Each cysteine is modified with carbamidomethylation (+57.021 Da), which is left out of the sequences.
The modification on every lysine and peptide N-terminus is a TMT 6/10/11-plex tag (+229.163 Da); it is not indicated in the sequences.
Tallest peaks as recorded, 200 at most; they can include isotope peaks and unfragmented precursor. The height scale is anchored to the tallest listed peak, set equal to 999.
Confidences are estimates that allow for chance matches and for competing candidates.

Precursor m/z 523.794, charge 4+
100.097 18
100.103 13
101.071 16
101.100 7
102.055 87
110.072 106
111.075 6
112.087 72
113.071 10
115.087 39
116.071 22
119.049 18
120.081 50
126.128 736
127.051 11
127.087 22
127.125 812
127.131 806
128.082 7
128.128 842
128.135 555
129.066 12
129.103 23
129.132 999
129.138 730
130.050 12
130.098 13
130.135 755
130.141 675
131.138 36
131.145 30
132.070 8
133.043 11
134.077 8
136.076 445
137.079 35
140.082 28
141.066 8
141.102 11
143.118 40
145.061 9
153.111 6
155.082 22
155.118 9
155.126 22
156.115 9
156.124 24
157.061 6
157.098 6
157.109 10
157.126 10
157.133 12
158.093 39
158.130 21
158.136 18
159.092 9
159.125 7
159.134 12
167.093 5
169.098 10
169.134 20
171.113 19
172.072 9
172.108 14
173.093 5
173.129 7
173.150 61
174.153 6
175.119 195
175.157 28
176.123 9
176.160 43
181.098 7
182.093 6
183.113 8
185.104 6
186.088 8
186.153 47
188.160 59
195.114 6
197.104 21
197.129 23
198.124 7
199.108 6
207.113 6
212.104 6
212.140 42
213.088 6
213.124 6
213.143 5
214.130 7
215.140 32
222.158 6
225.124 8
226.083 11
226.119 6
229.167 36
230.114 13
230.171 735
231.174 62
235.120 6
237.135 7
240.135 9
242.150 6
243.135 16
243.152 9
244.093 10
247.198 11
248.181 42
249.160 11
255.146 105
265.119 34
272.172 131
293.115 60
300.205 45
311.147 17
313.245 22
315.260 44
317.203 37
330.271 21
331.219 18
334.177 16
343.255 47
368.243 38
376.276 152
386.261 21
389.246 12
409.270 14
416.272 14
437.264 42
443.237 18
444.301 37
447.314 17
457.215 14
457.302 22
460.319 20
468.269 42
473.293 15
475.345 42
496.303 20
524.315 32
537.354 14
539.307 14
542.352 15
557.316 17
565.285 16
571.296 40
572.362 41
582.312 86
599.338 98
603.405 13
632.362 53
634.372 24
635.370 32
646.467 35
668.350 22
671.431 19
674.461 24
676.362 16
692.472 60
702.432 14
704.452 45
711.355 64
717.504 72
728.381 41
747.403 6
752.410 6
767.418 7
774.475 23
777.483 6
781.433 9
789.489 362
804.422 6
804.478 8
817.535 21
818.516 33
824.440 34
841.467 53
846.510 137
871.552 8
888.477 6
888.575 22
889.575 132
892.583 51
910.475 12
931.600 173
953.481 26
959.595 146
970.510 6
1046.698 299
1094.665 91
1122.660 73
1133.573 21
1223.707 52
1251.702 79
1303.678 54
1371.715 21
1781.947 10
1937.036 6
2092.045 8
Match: SKN[Deamidated]GLYEIENGRPR
Probability correct: 99%
Modifications: deamidation on N3; Elemental formula: C85[13C]8H152N24[15N]2O28; Calculated monoisotopic mass: 2091.1478 Da; Share of listed intensity explained: 75%; Bonds covered: 12 of 13; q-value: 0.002; Protein's organism: Homo sapiens; Measured neutral mass: 2091.147 Da; Order taken from the database: G11-R12
Peaks accounted for:
129.132	reporter ion
128.128	reporter ion
127.125	reporter ion
127.131	reporter ion
130.135	reporter ion
126.128	reporter ion
230.171	intact tag
129.138	reporter ion
130.141	reporter ion
128.135	reporter ion
136.076	Imm-Y
789.489	b3
175.119	y1
931.600	a5
959.595	b5
846.510	b4
272.172	y2
255.146	y2-NH3
599.338	y5
1094.665	a6
102.055	Imm-E
582.312	y5-NH3
1251.702	b7
1122.660	b6
112.087	Imm-R-NH3
711.355	y6-NH3
231.174	intact tag 13C
1303.678	y11
841.467	y7
1223.707	a7
468.269	y4-NH3
728.381	y6
158.093	y1-NH3
317.203	b1
131.138	reporter ion
646.467	a2
137.079	Imm-Y 13C
824.440	y7-NH3
818.516	a4
131.145	reporter ion
953.481	y8-NH3
674.461	b2
1133.573	y9
334.177	int. GLY
457.215	int. ENGR
157.109	y1-H2O
243.152	y4++
176.123	y1 13C
970.510	y8

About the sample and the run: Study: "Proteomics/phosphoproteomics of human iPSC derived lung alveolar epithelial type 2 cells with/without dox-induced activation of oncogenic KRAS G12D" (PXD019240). The sample originates from Homo sapiens. Digestion enzyme: trypsin. Recorded on Q Exactive HF-X. Charge deconvolution was applied to those fragments whose charge was readable.